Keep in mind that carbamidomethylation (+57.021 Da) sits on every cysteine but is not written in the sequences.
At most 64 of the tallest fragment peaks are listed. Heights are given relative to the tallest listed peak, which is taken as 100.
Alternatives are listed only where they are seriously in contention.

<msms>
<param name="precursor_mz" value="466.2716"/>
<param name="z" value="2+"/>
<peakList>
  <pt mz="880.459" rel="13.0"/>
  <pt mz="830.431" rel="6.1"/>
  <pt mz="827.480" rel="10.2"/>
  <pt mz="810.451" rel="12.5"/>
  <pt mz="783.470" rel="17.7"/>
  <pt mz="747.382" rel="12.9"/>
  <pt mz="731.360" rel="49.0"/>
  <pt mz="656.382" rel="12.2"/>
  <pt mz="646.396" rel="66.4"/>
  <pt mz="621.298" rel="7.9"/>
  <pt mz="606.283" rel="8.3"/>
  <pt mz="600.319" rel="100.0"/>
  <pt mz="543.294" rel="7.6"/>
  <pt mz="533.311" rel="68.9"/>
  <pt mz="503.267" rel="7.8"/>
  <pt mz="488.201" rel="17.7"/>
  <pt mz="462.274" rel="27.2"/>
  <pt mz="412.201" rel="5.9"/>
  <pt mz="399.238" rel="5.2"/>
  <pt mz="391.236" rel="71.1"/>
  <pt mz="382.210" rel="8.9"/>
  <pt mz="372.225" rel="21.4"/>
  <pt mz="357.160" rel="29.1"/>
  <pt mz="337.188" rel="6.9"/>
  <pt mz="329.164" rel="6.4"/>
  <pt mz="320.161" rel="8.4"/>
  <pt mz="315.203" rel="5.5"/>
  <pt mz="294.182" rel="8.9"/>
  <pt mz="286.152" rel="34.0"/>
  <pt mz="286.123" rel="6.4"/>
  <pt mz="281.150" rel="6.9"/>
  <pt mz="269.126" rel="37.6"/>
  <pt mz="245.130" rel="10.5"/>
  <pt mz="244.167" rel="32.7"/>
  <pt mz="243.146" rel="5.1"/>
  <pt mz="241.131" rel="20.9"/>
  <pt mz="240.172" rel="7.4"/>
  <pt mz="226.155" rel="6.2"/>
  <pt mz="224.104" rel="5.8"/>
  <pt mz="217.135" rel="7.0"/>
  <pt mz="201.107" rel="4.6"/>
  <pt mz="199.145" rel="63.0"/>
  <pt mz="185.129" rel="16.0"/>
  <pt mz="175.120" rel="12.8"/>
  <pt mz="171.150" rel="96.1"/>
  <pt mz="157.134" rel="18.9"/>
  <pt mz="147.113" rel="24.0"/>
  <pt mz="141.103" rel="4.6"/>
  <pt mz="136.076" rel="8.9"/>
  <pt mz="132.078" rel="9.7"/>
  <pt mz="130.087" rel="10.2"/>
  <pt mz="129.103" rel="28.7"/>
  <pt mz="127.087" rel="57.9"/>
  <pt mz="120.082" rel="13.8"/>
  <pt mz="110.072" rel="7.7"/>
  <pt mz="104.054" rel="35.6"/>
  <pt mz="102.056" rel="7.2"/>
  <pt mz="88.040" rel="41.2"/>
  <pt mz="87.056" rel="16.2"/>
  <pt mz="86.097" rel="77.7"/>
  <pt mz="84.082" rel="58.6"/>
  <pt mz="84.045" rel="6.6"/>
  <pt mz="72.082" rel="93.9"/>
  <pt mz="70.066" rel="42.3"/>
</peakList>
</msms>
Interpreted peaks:
  70.066 imm P
  84.082 imm K-NH3
  86.097 imm L/I
  87.056 a1
  120.082 imm F
  129.103 y1-H2O
  130.087 y1-NH3
  147.113 y1
  269.126 b2-NH3
  286.152 b2
  294.182 y2
  382.210 b3-NH3
  391.236 y3
  399.238 b3
  462.274 y4
  533.311 y5
  646.396 y6
Match: NK(carb)IAAPFK
Match confidence: 85%
Also possible: something else [15%]
Mods: carbamylation on K2 | Formula: C43H70N12O11 | Error: -0.1 ppm | From protein: Protein RecA (recA, A0AB37VF55) | Species: Enterobacter cloacae | Residues the ladder does not order: N1-K2

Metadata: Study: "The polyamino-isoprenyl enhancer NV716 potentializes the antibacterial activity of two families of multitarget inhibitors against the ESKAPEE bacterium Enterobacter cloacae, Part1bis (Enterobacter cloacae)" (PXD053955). The sample analysed here came from Enterobacter cloacae. Sample conditions: strain: ATCC 23355; material: cell lysate; extract: streptavidin enrichment of click-labelled proteins. Protein digestion was performed with trypsin. Which instrument? Q Exactive Plus. The peak lists were processed by MaxQuant, which moves fragments of known charge to their 1+ m/z.